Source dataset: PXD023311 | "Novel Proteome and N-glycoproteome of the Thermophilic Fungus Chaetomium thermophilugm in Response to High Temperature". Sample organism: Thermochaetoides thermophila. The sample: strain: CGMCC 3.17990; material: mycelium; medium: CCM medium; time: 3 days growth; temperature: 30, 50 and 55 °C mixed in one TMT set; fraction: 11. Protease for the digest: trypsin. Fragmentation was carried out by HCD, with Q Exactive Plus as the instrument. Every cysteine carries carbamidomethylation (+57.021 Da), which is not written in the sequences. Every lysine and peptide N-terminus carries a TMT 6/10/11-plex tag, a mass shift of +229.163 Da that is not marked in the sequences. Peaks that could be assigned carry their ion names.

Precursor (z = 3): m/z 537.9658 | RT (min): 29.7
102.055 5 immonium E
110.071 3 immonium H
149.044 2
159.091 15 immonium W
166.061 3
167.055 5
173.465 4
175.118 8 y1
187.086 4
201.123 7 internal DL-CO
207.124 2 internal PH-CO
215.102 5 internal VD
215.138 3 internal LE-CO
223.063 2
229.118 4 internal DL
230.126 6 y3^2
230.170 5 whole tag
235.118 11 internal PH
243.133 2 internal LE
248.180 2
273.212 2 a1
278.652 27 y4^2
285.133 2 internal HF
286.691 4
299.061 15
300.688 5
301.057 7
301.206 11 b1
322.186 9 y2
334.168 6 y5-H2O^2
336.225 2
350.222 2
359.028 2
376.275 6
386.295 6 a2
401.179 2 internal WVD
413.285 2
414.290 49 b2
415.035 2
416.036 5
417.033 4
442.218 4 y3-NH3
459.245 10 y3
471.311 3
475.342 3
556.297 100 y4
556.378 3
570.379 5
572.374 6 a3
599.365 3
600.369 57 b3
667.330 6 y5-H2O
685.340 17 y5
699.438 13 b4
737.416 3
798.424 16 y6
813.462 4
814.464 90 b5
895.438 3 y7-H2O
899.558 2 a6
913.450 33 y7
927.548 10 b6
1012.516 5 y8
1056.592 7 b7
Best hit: AIWVDLEPHFR
Est. probability: 99%
Other contenders: none
Modified residues: only the fixed ones
Formula: C74[13C]4H115N18[15N]O18
Mass error: -1.0 ppm
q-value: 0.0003
Taxon: Chaetomium thermophilum
Observed mass: 1610.876 Da
Order not shown by the fragments: none